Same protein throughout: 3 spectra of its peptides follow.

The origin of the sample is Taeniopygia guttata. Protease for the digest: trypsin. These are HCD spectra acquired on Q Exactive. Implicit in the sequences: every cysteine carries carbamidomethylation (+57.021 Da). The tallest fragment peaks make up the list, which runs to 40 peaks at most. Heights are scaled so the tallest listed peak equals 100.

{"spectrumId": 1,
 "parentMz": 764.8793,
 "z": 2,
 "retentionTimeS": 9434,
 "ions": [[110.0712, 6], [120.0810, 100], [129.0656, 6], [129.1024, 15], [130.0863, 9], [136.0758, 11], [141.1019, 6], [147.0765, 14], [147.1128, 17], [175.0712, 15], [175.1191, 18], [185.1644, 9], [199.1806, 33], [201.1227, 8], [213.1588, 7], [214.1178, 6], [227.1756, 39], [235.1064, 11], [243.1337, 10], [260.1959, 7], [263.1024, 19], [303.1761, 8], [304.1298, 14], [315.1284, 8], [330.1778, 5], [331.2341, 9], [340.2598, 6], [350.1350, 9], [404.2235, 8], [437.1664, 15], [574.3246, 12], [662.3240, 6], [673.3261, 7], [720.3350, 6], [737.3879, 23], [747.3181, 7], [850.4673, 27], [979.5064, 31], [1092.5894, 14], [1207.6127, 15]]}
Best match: SSFDLELYNEALK - firm
Annotated peaks: immonium F = 120.0810 | y(8) = 979.5064 | y(7) = 850.4673 | y(6) = 737.3879 | internal-FD = 263.1024 | y(1) = 147.1128 | b(2) = 175.0712 | y(10) = 1207.6127 | y(1)-H2O = 129.1024 | b(4) = 437.1664 | b(3)-H2O = 304.1298 | a(2) = 147.0765 | y(9) = 1092.5894 | y(5) = 574.3246 | internal-SF = 235.1064 | immonium Y = 136.0758 | internal-LE = 243.1337 | y(1)-NH3 = 130.0863 | internal-SFD = 350.1350 | y(3) = 331.2341 | internal-NEA = 315.1284 | y(2) = 260.1959

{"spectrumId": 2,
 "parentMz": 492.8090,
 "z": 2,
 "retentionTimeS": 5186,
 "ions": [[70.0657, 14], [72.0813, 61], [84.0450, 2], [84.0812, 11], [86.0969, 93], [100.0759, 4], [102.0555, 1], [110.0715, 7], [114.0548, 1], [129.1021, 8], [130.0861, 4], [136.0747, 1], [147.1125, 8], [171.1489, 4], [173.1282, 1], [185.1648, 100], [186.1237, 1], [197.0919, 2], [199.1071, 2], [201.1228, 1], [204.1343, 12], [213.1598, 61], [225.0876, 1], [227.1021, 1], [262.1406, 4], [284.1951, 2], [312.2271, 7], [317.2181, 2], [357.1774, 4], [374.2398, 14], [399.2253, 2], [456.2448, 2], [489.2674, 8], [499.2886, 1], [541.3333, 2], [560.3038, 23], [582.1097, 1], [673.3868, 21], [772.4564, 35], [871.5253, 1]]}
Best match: LVVLADGLGK - firm
Annotated peaks: a(2) = 185.1648 | immonium L/I = 86.0969 | immonium V = 72.0813 | b(2) = 213.1598 | y(8) = 772.4564 | y(6) = 560.3038 | y(7) = 673.3868 | y(4) = 374.2398 | y(2) = 204.1343 | immonium K-NH3 = 84.0812 | y(1) = 147.1125 | y(1)-H2O = 129.1021 | y(5) = 489.2674 | b(3) = 312.2271 | y(1)-NH3 = 130.0861 | internal-LADG = 357.1774 | y(3) = 317.2181 | internal-VLA = 284.1951 | internal-VLAD = 399.2253 | y(9) = 871.5253 | y(2)-H2O = 186.1237

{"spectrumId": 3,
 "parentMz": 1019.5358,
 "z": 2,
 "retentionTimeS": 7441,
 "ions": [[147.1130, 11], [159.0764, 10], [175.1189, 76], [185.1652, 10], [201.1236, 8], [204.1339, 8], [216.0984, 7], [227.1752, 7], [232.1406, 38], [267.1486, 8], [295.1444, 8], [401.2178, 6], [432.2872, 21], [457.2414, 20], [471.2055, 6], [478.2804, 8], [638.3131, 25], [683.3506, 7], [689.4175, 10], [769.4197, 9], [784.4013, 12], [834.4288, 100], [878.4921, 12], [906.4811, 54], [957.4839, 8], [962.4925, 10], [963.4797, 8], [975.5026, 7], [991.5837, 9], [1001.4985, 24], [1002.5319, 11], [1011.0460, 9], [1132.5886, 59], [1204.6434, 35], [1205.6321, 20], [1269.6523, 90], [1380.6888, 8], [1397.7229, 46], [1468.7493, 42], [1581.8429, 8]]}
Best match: IGTGQLAQHIGQPVCFVGR - firm
Annotated peaks: y(7) = 834.4288 | y(11) = 1269.6523 | y(1) = 175.1189 | y(10) = 1132.5886 | b(9) = 906.4811 | y(12) = 1397.7229 | y(13) = 1468.7493 | y(2) = 232.1406 | b(12) = 1204.6434 | y(5) = 638.3131 | b(5) = 457.2414 | b(10)-NH3 = 1002.5319 | y(8) = 962.4925 | internal-GT = 159.0764 | b(8) = 769.4197 | y(14) = 1581.8429 | y(4) = 478.2804 | y(12)-NH3 = 1380.6888 | internal-GTG = 216.0984

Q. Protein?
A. Replication protein A3 (RPA3, A0A674GXB1).

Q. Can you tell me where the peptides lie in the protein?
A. IGTGQLAQHIGQPVCFVGR (135-153), LVVLADGLGK (163-172), SSFDLELYNEALK (215-227).

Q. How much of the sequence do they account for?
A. Of 244 residues, they cover 42 (17%).